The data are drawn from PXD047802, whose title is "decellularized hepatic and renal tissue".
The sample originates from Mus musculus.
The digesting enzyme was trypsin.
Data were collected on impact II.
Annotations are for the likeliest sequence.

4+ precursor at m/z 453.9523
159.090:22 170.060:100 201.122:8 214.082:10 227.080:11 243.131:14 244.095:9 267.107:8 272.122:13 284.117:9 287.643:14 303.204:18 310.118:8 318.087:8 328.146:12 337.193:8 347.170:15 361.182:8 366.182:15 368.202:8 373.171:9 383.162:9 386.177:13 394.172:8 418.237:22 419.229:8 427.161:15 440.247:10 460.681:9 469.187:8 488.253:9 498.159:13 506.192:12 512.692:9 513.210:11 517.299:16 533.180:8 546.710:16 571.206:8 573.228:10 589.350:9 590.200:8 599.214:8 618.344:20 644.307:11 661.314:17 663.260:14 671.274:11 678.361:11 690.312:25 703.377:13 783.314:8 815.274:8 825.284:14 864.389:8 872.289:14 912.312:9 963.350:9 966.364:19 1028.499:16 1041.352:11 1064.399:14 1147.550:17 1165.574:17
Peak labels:
303.204	y(3) +GVK
418.237	y(4) +D
517.299	y(5) +V
618.344	y(6) +T
1028.499	y(10)
1165.574	y(11) +H
1147.550	y(11)-H2O
159.090	imm. W
Possible sequences: {"WGSSDDHGSEHTVDGVK": "probable"}
Calculated monoisotopic mass: 1811.7711 Da | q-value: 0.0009 | Protein match: Carbonic anhydrase 3 (Ca3, P16015)